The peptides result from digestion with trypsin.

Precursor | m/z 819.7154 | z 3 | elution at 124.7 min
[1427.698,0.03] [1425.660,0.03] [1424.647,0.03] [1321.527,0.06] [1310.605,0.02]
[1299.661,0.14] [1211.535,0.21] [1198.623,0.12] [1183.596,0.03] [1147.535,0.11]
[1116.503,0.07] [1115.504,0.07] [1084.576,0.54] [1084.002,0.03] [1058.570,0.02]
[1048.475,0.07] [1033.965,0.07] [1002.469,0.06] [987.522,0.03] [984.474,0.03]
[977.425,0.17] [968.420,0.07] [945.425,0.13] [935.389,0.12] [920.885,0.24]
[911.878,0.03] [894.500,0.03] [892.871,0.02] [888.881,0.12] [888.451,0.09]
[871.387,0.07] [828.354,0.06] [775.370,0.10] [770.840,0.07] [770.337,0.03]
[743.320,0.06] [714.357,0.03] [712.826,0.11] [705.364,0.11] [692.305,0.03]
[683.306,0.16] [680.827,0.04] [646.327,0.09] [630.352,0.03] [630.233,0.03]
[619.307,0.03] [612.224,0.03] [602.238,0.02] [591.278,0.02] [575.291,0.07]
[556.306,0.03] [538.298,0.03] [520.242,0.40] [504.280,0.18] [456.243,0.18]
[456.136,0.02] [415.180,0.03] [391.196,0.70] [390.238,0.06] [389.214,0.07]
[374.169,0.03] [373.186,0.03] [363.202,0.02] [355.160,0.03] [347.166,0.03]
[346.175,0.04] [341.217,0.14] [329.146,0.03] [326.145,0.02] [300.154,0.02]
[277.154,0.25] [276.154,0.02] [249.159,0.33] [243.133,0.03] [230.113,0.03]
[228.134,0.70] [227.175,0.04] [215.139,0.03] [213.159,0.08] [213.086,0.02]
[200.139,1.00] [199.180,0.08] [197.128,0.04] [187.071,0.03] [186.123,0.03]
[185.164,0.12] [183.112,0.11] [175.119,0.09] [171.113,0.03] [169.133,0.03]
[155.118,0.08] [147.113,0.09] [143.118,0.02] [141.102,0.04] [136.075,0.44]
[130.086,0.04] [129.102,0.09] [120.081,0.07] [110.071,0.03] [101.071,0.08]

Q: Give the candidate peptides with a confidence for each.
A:
  NIYILGEDDGGVYIDHYPM(+15.99)EK (prob. 0.99)

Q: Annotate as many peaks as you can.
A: y1 = 147.113; y2 = 276.154; y4 = 520.242; y5 = 683.306; y7 = 935.389; y8 = 1048.475; y9 = 1211.535; y10 = 1310.605; y12 = 1424.647; y12 2+ = 712.826; y13 2+ = 770.337; y16 2+ = 920.885; y17 2+ = 977.425; y18 2+ = 1033.965; y19 2+ = 1115.504; b2 = 228.134; b3 = 391.196; b4 = 504.280; y1-H2O = 129.102; y1-NH3 = 130.086; y4-CH4SO = 456.243; y5-CH4SO = 619.307; y7-CH4SO = 871.387; y8-CH4SO = 984.474; y9-CH4SO = 1147.535; y12-CH4SO 2+ = 680.827; y16-CH4SO 2+ = 888.881; y16-H2O 2+ = 911.878; y17-CH4SO 2+ = 945.425; y17-H2O 2+ = 968.420; b3-H2O = 373.186; b3-NH3 = 374.169; a2 = 200.139; a3 = 363.202; LG-CO internal = 143.118; LG internal = 171.113; GE internal = 187.071; IL-CO internal = 199.180; IL internal = 227.175; IY-CO internal = 249.159; IY internal = 277.154; LGE internal = 300.154; DGGV internal = 329.146; IYI internal = 390.238; LGED internal = 415.180; imm(H) = 110.071; imm(Y) = 136.075; y12 iso1 = 1425.660

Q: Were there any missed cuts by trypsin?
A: Zero.

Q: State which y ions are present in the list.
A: y1, y2, y4, y5, y7, y8, y9, y10, y12, y13, y16, y17, y18 and y19.

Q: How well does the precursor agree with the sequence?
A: The theoretical m/z is 819.7141, which gives an error of +1.5 ppm.

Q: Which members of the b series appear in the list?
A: b2, b3 and b4.